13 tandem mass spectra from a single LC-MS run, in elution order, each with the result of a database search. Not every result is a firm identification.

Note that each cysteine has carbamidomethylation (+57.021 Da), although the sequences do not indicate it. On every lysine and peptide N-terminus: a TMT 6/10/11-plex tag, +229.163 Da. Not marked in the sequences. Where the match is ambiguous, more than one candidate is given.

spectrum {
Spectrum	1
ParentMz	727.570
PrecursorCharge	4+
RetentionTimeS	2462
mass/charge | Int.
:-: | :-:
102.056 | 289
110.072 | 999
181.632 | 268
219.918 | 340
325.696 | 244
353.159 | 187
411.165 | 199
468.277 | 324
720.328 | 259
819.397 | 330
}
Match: THVT[Phospho]PM[Oxidation]DEEENEVNHVSGGQESR selected as M+1
Match confidence: uncertain, 45%
Next best: THVT[Phospho]PM[Oxidation]DEEEN[Deamidated]EVNHVSGGQESR [outside chance, 5%]; THVT[Phospho]PM[Oxidation]DEEENEVN[Deamidated]HVSGGQESR [outside chance, 5%]; something else [uncertain, 45%]
A deamidated peptide is hard to tell from a heavier isotope of the unmodified one.
Measured neutral mass: 2906.251 Da (M+1 peak)
Peak assignments under the best match:
immonium H 110.072
y(8) 819.397
b(2) 468.277
immonium E 102.056
y(7) 720.328
b(4)-H3PO4^2+ 325.696

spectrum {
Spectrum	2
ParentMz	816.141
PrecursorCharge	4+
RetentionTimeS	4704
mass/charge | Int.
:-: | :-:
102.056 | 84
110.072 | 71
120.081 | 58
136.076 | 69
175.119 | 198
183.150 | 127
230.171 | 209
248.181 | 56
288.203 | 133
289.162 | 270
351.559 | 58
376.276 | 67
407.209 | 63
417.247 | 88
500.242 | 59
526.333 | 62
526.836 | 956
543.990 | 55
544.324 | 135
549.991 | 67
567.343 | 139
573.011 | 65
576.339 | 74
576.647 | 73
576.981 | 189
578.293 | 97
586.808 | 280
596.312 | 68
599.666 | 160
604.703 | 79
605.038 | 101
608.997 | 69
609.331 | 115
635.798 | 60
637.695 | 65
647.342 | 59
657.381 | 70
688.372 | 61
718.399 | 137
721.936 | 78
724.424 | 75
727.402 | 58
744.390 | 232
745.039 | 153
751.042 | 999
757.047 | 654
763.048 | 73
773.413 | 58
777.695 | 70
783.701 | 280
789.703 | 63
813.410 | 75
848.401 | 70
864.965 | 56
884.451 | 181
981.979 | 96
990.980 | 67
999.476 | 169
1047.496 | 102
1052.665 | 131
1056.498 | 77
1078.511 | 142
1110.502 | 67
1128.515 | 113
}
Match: ERPKT[Phospho]PPSNLS[Phospho]PIEDAS[Phospho]PTEELR
Match confidence: probable, 95%
Elemental formula: C125[13C]8H222N33[15N]2O53P3 | Theoretical neutral mass: 3260.5174 Da | Measured neutral mass: 3260.535 Da
Peak assignments:
b(5)-H3PO4^2+ 526.836
y(6) 744.390
intact tag 230.171
y(1) 175.119
y(8)-H3PO4 884.451
y(9)-H3PO4 999.476
y(2) 288.203
b(5)-H3PO4 1052.665
y(10)-H3PO4 1128.515
y(3) 417.247
immonium E 102.056
b(9)-H3PO4^2+ 724.424
y(7)-H3PO4 813.410
y(7)-H3PO4^2+ 407.209
y(9)-H3PO4^2+ 500.242
y(5) 647.342
b(9)^2+ 773.413

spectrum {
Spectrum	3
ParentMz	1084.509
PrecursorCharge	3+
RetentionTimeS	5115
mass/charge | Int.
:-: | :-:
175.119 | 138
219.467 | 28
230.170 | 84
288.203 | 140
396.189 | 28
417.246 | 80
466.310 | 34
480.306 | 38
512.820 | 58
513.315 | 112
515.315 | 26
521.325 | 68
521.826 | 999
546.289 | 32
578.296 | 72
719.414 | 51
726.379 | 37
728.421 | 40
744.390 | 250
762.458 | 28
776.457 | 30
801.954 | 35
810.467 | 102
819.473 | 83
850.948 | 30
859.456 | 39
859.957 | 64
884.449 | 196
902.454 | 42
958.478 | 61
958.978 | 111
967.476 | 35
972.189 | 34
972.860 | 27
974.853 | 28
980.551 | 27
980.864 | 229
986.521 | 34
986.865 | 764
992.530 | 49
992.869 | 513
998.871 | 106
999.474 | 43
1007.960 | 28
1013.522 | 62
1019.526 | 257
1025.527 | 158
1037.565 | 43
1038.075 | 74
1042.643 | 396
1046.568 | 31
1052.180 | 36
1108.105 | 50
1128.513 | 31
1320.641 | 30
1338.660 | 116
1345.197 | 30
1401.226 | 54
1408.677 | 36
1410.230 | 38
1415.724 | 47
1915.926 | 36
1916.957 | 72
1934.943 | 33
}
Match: ERSKT[Phospho]PPSNLS[Phospho]PIEDAS[Phospho]PTEELR
Match confidence: probable, 95%
Elemental formula: C123[13C]8H220N33[15N]2O54P3 | Theoretical neutral mass: 3250.4967 Da | Measured neutral mass: 3250.505 Da
Peak assignments:
b(5)-H3PO4^2+ 521.826
b(5)-H3PO4 1042.643
y(6) 744.390
y(8)-H3PO4 884.449
y(2) 288.203
y(1) 175.119
y(12)-H3PO4 1338.660
intact tag 230.170
y(3) 417.246
b(11)-H3PO4^2+ iso1 859.957
b(13)^2+ 1013.522
b(9)-H3PO4^2+ 719.414
y(9)-H3PO4 999.474
b(11)-H3PO4^2+ 859.456
b(4)^2+ 480.306
y(6)-H2O 726.379
y(4) 546.289
y(10)-H3PO4 1128.513
PPSN internal 396.189
b(2) 515.315

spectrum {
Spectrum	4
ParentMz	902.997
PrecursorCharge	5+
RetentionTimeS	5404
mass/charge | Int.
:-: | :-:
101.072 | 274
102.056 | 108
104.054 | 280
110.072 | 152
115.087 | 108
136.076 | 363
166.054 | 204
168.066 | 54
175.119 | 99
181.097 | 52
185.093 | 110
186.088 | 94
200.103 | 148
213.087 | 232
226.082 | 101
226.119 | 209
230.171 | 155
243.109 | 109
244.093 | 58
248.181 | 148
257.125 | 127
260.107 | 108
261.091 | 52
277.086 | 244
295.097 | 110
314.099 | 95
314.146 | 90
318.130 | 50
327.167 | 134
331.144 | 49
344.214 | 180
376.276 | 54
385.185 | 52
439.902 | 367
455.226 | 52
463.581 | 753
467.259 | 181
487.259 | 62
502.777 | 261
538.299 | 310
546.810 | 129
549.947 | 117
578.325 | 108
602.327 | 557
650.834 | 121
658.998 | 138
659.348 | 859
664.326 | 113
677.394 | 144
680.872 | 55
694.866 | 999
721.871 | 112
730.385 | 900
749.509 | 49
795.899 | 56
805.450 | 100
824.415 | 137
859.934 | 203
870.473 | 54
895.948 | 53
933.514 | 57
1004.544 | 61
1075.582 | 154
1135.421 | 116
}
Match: NPHVQQAAQNAAMGAAQGAMNQPQTQYSATPNYTY[Phospho]SNEM[Oxidation] selected as M+2
Match confidence: outside chance, 20%
Next best: NPHVQQAAQNAAMGAAQGAMNQPQTQYSATPNY[Phospho]TYSNEM[Oxidation] selected as M+2 [outside chance, 20%]; NPHVQQAAQNAAMGAAQGAMNQPQTQY[Phospho]SATPNYTYSNEM[Oxidation] selected as M+2 [outside chance, 15%]; NPHVQQAAQNAAMGAAQGAMNQPQT[Phospho]QYSATPN[Deamidated]YTYSNEM[Oxidation] selected as M+1 [outside chance, 5%]; something else [uncertain, 40%]
Measured neutral mass: 4509.949 Da (M+2 peak)
Peak assignments under the best match:
b(11)^2+ 694.866
b(12)^2+ 730.385
b(10)^2+ 659.348
b(9)^2+ 602.327
immonium Y 136.076
b(8)^2+ 538.299
immonium M 104.054
immonium Q 101.072
b(7)^2+ 502.777
y(2)-H2O 277.086
QP internal 226.119
y(1) 166.054
b(15)^2+ 859.934
b(6)^2+ 467.259
b(1) 344.214
intact tag 230.171
b(8) 1075.582
immonium H 110.072
QA internal 200.103
b(4) 677.394
b(14)^2+ 824.415
PQT internal 327.167
QQ internal 257.125
b(10)-NH3^2+ 650.834
b(12)-NH3^2+ 721.871
y(2) 295.097
QN internal 243.109
immonium E 102.056
b(3) 578.325
AMG internal 260.107
NE-H2O internal 226.082
b(5) 805.450
NA internal 186.088
AQN internal 314.146
b(7) 1004.544
NE internal 244.093
b(6) 933.514
b(13)^2+ 795.899
QPQT internal 455.226
AAQN internal 385.185
AAMG internal 331.144

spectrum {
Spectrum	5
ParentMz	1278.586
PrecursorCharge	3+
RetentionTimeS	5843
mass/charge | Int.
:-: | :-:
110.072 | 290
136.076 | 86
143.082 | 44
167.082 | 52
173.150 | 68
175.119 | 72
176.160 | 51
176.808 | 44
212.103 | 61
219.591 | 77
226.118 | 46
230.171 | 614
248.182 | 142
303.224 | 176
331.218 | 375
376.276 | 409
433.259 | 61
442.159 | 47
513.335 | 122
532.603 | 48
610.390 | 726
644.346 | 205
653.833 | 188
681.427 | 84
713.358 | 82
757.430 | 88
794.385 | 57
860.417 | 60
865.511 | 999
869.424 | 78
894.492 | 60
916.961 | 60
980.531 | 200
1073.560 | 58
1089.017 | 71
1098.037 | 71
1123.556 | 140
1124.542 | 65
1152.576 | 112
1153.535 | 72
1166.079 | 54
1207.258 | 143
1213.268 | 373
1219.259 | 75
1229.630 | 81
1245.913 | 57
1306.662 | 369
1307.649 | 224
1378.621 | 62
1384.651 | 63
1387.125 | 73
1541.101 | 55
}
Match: TPSELHNDNFS[Phospho]LS[Phospho]TIAEGSHPNDDPSAPHK selected as M+1
Match confidence: outside chance, 25%
Next best: TPSELHNDNFS[Phospho]LST[Phospho]IAEGSHPNDDPSAPHK selected as M+1 [outside chance, 15%]; TPSELHNDNFS[Phospho]LSTIAEGS[Phospho]HPNDDPSAPHK selected as M+1 [outside chance, 15%]; TPSELHNDNFSLS[Phospho]T[Phospho]IAEGSHPNDDPSAPHK selected as M+1 [outside chance, 15%]; something else [outside chance, 30%]
Same sequence; the site is what is uncertain.
Measured neutral mass: 3832.736 Da (M+1 peak)
Peak assignments under the best match:
y(6) 865.511
y(3) 610.390
intact tag 230.171
y(1) 376.276
b(1) 331.218
y(10) 1306.662
immonium H 110.072
b(4) 644.346
y(7) 980.531
y(10)^2+ 653.833
a(1) 303.224
b(8) 1123.556
y(2) 513.335
b(5) 757.430
y(4) 681.427
y(11)-H2O^2+ 713.358
PN internal 212.103
y(6)^2+ 433.259
b(6) 894.492
y(13)^2+ 794.385
PNDD internal 442.159

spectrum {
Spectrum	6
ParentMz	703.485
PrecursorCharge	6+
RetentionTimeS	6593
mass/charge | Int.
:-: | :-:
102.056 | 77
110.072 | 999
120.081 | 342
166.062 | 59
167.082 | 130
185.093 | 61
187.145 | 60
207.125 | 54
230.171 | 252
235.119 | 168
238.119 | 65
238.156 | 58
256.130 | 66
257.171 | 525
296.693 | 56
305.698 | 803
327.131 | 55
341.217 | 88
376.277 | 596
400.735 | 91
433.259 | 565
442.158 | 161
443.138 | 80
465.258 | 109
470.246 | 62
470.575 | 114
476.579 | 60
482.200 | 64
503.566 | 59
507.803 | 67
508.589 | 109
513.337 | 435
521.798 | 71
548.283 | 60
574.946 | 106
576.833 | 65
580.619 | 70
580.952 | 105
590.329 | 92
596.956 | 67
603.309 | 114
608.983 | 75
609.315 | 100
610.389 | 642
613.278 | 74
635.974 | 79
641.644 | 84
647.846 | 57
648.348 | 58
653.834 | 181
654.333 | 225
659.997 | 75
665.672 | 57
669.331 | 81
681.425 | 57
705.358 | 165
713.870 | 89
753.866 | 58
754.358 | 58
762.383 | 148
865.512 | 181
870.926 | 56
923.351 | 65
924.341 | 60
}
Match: FRT[Phospho]PSELHNDNFS[Phospho]LS[Phospho]TIAEGSHPNDDPSAPHK
Match confidence: outside chance, 15%
Next best: FRT[Phospho]PSELHNDNFSLS[Phospho]T[Phospho]IAEGSHPNDDPSAPHK [outside chance, 10%]; FRT[Phospho]PSELHNDNFS[Phospho]LST[Phospho]IAEGSHPNDDPSAPHK [outside chance, 10%]; FRTPS[Phospho]ELHNDNFS[Phospho]LS[Phospho]TIAEGSHPNDDPSAPHK [outside chance, 10%]; something else [uncertain, 55%]
Same sequence; the site is what is uncertain.
Measured neutral mass: 4214.866 Da
Peak assignments under the best match:
immonium H 110.072
y(3)^2+ 305.698
y(3) 610.389
y(1) 376.277
y(6)^2+ 433.259
y(2)^2+ 257.171
y(2) 513.337
immonium F 120.081
intact tag 230.171
y(10)^2+ iso1 654.333
y(10)^2+ 653.834
y(6) 865.512
HP internal 235.119
PNDD internal 442.158
PS-H2O internal 167.082
b(6)-H3PO4^2+ 465.258
b(8)-H3PO4^2+ 590.329
b(5)-H3PO4^2+ 400.735
y(4)^2+ 341.217
immonium E 102.056
b(7)-H3PO4^2+ 521.798
PSA internal 256.130
PSA-H2O internal 238.119
PS internal 185.093
y(8)^2+ 548.283
y(4) 681.425
PND internal 327.131
HP-CO internal 207.125

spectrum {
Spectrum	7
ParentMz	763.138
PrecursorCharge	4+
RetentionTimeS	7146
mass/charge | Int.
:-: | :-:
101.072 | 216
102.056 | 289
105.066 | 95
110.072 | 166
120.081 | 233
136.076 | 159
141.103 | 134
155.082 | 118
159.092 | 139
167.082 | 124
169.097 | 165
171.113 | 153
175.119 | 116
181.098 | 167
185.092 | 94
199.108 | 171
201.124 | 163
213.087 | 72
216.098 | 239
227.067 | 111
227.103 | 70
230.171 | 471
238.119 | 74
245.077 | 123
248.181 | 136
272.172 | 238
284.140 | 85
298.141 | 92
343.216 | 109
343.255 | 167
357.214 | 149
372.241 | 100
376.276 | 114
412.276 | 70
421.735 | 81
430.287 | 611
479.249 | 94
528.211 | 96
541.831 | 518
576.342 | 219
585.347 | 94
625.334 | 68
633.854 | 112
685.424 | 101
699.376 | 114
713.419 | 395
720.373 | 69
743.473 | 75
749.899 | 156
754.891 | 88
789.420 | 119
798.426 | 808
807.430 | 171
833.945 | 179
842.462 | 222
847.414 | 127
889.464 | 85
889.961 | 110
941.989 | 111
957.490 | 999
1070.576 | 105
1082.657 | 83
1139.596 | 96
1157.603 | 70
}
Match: LSPWEDLSQAPTMDS[Phospho]PLEKNPR
Match confidence: secure, 99%
Elemental formula: C125[13C]8H212N31[15N]2O44PS | Theoretical neutral mass: 3048.5033 Da | Measured neutral mass: 3048.523 Da
Peak assignments:
b(6) 957.490
y(12)-H3PO4^2+ 798.426
b(2) 430.287
y(7)^2+ 541.831
intact tag 230.171
b(4) 713.419
immonium E 102.056
SQ internal 216.098
y(2) 272.172
b(5) 842.462
y(8)-H3PO4^2+ 576.342
immonium Q 101.072
y(13)-H3PO4^2+ 833.945
PT internal 199.108
b(1) 343.255
PT-H2O internal 181.098
AP internal 169.097
LS internal 201.124
y(11)-H3PO4^2+ 749.899
PT-CO internal 171.113
immonium W 159.092
AP-CO internal 141.103
y(12)^2+ 847.414
SP-H2O internal 167.082
ED internal 245.077
y(1) 175.119
y(10)-H3PO4^2+ 699.376
y(9)-H3PO4^2+ 633.854
ED-H2O internal 227.067
b(7) 1070.576
a(4) 685.424
y(4)^2+ 372.241
PWED internal 528.211
b(8)-H2O 1139.596
SP internal 185.092
PW internal 284.140
y(7) 1082.657
y(4) 743.473
b(8) 1157.603
b(2)-H2O 412.276
y(8)^2+ 625.334

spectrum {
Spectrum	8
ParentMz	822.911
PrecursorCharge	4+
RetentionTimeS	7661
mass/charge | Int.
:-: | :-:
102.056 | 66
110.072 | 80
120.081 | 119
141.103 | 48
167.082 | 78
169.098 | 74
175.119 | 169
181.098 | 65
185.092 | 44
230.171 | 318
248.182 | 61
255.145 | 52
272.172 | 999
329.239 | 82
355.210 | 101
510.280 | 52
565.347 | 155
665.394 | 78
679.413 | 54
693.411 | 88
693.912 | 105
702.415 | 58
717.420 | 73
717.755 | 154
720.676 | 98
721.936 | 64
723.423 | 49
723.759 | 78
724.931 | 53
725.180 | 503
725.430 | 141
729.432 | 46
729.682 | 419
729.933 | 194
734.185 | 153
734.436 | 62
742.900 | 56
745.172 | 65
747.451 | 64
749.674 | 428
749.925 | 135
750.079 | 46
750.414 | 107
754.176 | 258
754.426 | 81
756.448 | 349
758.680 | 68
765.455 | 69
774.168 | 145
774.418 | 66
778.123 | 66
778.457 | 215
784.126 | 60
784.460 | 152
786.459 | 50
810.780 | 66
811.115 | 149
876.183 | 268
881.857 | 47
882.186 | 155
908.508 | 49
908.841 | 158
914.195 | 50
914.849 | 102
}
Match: VQSLEGEKLS[Phospho]PKS[Phospho]DIS[Phospho]PLT[Phospho]PR
Match confidence: probable, 85%
Next best: something else [outside chance, 15%]
Elemental formula: C123[13C]12H233N30[15N]3O52P4 | Theoretical neutral mass: 3287.5866 Da | Measured neutral mass: 3287.615 Da
Peak assignments:
y(2) 272.172
b(10)-H3PO4^2+ 756.448
intact tag 230.171
y(1) 175.119
y(5)-H3PO4 565.347
y(3)-H3PO4 355.210
b(1) 329.239
b(8)^2+ 665.394
immonium E 102.056
b(9)^2+ 721.936
y(2)-NH3 255.145
b(5) 786.459

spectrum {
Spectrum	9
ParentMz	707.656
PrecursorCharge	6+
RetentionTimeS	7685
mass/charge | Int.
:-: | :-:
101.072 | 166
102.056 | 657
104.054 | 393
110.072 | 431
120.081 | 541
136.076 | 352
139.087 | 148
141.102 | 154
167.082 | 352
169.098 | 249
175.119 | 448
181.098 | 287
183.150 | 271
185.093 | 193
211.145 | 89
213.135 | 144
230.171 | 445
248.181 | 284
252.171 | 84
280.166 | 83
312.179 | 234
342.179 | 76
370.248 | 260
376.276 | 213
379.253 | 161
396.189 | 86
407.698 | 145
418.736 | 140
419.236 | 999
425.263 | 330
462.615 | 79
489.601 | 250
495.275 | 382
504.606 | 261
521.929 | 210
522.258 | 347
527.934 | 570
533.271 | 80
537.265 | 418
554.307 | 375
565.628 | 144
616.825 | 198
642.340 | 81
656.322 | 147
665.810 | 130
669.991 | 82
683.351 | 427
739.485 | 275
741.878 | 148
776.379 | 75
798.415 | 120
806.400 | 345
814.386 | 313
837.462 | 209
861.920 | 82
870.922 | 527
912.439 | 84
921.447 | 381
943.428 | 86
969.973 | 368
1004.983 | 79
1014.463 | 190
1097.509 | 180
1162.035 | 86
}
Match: S[Phospho]KT[Phospho]PPSNLS[Phospho]PIEDAS[Phospho]PTEELRQAAEMEELHR
Match confidence: probable, 85%
Next best: something else [outside chance, 15%]
Elemental formula: C161[13C]8H280N44[15N]2O70P4S | Theoretical neutral mass: 4239.8645 Da | Measured neutral mass: 4239.892 Da
Peak assignments:
b(3)-H3PO4^2+ 419.236
immonium E 102.056
y(14)^2+ 870.922
y(1) 175.119
intact tag 230.171
immonium H 110.072
y(5) 683.351
immonium M 104.054
y(15)^2+ 921.447
y(4) 554.307
y(16)^2+ 969.973
PS-H2O internal 167.082
y(13)^2+ 806.400
y(3) 425.263
y(6) 814.386
PI-CO internal 183.150
y(2) 312.179
b(3)-H3PO4 837.462
b(7)-H3PO4^2+ 616.825
PS internal 185.093
y(8) 1014.463
y(19)-H3PO4^2+ 1097.509
immonium Q 101.072
y(12)^2+ 741.878
y(6)^2+ 407.698
y(3)^2+ 213.135
b(7)^2+ 665.810
PI internal 211.145
y(7) 943.428
PPSN internal 396.189
y(20)-H3PO4^2+ 1162.035
y(15)-H2O^2+ 912.439
y(5)^2+ 342.179

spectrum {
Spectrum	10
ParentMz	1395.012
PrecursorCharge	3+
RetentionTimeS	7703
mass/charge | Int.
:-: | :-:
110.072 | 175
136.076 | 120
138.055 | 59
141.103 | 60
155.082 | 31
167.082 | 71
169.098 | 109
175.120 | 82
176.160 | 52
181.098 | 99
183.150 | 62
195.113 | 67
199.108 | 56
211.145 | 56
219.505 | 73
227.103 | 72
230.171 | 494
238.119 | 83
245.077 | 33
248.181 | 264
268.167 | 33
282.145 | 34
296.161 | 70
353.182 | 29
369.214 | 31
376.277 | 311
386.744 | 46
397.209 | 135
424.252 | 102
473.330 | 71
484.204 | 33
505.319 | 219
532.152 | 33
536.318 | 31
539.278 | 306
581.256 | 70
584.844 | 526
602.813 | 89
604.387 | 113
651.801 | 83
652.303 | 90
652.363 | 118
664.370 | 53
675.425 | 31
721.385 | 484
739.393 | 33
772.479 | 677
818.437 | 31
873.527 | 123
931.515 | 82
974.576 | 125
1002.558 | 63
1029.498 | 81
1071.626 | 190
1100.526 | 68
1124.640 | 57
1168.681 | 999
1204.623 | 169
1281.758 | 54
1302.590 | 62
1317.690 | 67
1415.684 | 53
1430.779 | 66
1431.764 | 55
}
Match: GHDLS[Phospho]PLASDILTNTSGSMDEGDDYLPPTTPAVEK selected as M+1
Match confidence: probable, 90%
Next best: GHDLS[Phospho]PLASDILTN[Deamidated]TSGSMDEGDDYLPPTTPAVEK [outside chance, 10%]
A deamidated peptide is hard to tell from a heavier isotope of the unmodified one.
Elemental formula: C171[13C]8H284N41[15N]2O67PS | Theoretical neutral mass: 4180.9805 Da | Measured neutral mass: 4182.014 Da (M+1 peak)
Peak assignments under the best match:
y(9) 1168.681
y(5) 772.479
y(9)^2+ 584.844
intact tag 230.171
b(5)-H3PO4 721.385
y(1) 376.277
b(3) 539.278
y(2) 505.319
y(8) 1071.626
immonium H 110.072
b(10)-H3PO4 1204.623
PPTT internal 397.209
y(7) 974.576
y(6) 873.527
immonium Y 136.076
b(4) 652.363
y(3) 604.387
PA internal 169.098
b(2) 424.252
PT-H2O internal 181.098
b(10)^2+ iso1 652.303
b(10)-H3PO4^2+ 602.813
b(10)^2+ 651.801
b(7)-H3PO4 931.515
b(7) 1029.498
PPT internal 296.161
PP internal 195.113
b(12)-H3PO4 1430.779
b(8)-H3PO4 1002.558
PL-CO internal 183.150
b(10) 1302.590
PA-CO internal 141.103
PL internal 211.145
PT internal 199.108
y(10) 1281.758
b(11) 1415.684
y(5)^2+ 386.744
DE internal 245.077
PAV internal 268.167
b(6)-H3PO4 818.437
y(4) 675.425
PLAS internal 369.214
y(8)^2+ 536.318

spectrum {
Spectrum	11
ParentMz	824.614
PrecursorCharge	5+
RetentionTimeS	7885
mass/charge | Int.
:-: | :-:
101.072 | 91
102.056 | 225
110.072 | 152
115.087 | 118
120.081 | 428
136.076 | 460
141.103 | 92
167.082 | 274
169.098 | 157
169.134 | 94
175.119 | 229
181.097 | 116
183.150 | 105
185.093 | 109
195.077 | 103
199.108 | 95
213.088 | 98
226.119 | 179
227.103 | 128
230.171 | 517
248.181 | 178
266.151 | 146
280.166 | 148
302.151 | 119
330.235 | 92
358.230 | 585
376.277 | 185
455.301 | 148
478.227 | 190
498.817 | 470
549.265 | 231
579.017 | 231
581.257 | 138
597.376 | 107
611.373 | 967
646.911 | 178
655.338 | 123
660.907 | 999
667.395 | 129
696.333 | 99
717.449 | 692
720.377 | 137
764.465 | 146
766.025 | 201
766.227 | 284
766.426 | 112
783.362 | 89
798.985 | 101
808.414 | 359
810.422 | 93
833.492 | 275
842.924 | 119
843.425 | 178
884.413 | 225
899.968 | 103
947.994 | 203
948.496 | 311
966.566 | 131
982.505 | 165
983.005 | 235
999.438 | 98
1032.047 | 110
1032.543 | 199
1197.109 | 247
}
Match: QPPKSPQVLYS[Phospho]PVS[Phospho]PLS[Phospho]PHRLLDTSFASSER
Match confidence: probable, 95%
Elemental formula: C169[13C]8H285N44[15N]2O60P3 | Theoretical neutral mass: 4118.0086 Da | Measured neutral mass: 4118.034 Da
Peak assignments:
b(8)^2+ 660.907
b(7)^2+ 611.373
b(9)^2+ 717.449
b(1) 358.230
intact tag 230.171
b(5)^2+ 498.817
immonium Y 136.076
immonium F 120.081
y(14)^2+ 808.414
y(17)-H3PO4^2+ iso1 948.496
b(11)-H3PO4^2+ 833.492
SP-H2O internal 167.082
y(5) 549.265
y(1) 175.119
immonium E 102.056
y(8) 884.413
y(17)-H3PO4^2+ 947.994
y(4) 478.227
PQ internal 226.119
y(15)-H3PO4^2+ iso1 843.425
immonium H 110.072
b(4)^2+ 455.301
y(15)-H3PO4^2+ 842.924
SP internal 185.093
b(10)^2+ 798.985
y(6) 696.333
y(9) 999.438
a(1) 330.235
immonium Q 101.072
y(7) 783.362

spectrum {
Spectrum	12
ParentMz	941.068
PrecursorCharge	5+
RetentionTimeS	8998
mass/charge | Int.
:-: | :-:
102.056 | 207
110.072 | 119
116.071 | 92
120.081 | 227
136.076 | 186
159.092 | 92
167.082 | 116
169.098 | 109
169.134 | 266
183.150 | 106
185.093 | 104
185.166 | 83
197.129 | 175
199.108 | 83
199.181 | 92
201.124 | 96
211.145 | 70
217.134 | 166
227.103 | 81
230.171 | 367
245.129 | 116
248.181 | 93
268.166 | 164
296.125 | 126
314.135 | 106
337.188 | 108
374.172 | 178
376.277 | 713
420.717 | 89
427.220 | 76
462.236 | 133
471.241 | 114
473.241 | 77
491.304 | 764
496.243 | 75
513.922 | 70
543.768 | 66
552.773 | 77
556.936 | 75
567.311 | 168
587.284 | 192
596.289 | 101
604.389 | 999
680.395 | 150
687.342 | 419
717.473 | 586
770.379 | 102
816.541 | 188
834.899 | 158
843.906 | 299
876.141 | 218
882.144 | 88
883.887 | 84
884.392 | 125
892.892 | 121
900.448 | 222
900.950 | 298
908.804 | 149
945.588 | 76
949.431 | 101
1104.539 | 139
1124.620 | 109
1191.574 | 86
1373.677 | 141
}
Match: AEHICTYSLS[Phospho]PSELPVASVEKDS[Phospho]PES[Phospho]PFEVIIDK
Match confidence: uncertain, 55%
Next best: AEHICTYSLS[Phospho]PSELPVAS[Phospho]VEKDS[Phospho]PESPFEVIIDK [outside chance, 15%]; AEHICTYSLS[Phospho]PSELPVAS[Phospho]VEKDSPES[Phospho]PFEVIIDK [outside chance, 15%]
Same sequence; the site is what is uncertain.
Measured neutral mass: 4700.304 Da
Peak assignments under the best match:
y(3) 604.389
y(2) 491.304
y(1) 376.277
y(4) 717.473
b(10)-H3PO4^2+ 687.342
intact tag 230.171
b(13)-H3PO4^2+ 843.906
b(14)-H3PO4^2+ iso1 900.950
PV-CO internal 169.134
immonium F 120.081
b(14)-H3PO4^2+ 900.448
immonium E 102.056
b(8)-H2O^2+ 587.284
y(5) 816.541
immonium Y 136.076
PFE internal 374.172
PV internal 197.129
b(3) 567.311
PF-CO internal 217.134
PVA internal 268.166
b(4) 680.395
b(10)-H3PO4 1373.677
b(7) 1104.539
b(6)-H2O^2+ 462.236
PSE-H2O internal 296.125
b(13)-H2O^2+ iso1 884.392
b(13)^2+ 892.892
immonium H 110.072
PF internal 245.129
PS-H2O internal 167.082
b(6)^2+ 471.241
LP-CO internal 183.150
PSE internal 314.135
PS internal 185.093
b(14)^2+ 949.431
b(8)^2+ 596.289
SL internal 201.124
b(5)^2+ 420.717
b(8) 1191.574
b(13)-H2O^2+ 883.887
PE-CO internal 199.108
PE internal 227.103
PFEV internal 473.241
b(7)^2+ 552.773
y(6) 945.588
PSEL internal 427.220
LP internal 211.145
b(7)-H2O^2+ 543.768

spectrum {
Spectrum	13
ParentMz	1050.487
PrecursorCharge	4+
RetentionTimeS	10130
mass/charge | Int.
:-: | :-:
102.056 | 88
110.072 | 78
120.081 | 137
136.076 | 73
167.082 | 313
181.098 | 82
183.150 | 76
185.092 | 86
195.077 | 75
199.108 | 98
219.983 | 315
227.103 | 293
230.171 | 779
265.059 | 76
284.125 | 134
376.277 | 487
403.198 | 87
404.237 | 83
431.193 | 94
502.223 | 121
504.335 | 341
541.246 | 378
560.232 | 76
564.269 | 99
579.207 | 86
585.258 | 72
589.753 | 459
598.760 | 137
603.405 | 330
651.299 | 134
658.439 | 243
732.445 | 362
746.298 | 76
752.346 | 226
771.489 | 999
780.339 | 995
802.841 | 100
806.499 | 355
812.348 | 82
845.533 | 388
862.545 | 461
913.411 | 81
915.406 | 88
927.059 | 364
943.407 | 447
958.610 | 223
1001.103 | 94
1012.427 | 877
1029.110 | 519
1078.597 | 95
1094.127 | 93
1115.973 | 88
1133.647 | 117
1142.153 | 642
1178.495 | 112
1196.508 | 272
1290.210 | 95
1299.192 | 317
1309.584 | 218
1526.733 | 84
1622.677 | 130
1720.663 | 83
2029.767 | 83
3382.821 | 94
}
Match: SSCSEYS[Phospho]PSIES[Phospho]DPEGFEIS[Phospho]PEKIIEVQK
Match confidence: probable, 90%
Next best: SSCSEYSPS[Phospho]IES[Phospho]DPEGFEIS[Phospho]PEKIIEVQK [outside chance, 5%]
Same sequence; the site is what is uncertain.
Elemental formula: C165[13C]12H282N36[15N]3O69P3S | Theoretical neutral mass: 4197.9004 Da | Measured neutral mass: 4197.919 Da
Peak assignments under the best match:
y(9)^2+ 771.489
b(5) 780.339
b(7)-H3PO4 1012.427
intact tag 230.171
y(16)-H3PO4^2+ 1142.153
y(14)-H3PO4^2+ 1029.110
y(1) 376.277
y(11)-H3PO4^2+ 862.545
b(6) 943.407
y(5) 845.533
y(12)-H3PO4^2+ 927.059
y(4) 732.445
y(2) 504.335
y(3) 603.405
PS-H2O internal 167.082
PE internal 227.103
b(9)-H3PO4 1196.508
y(7)^2+ 658.439
a(5) 752.346
y(6) 958.610
b(10)-H3PO4 1309.584
immonium F 120.081
PEG internal 284.125
b(4) 651.299
b(3) 564.269
PE-CO internal 199.108
PEGF internal 431.193
a(6) 915.406
immonium E 102.056
PS internal 185.092
b(2) 404.237
b(13)-H3PO4 1720.663
S[Phospho]P internal 265.059
PEGFE internal 560.232
immonium Y 136.076

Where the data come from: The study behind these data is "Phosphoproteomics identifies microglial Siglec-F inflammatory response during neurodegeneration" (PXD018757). The sample under study is from Mus musculus. Experimental condition: method: TMT labelled, phosphopeptide enrichment, LC-MS/MS. enzyme=trypsin. Fragmented using HCD.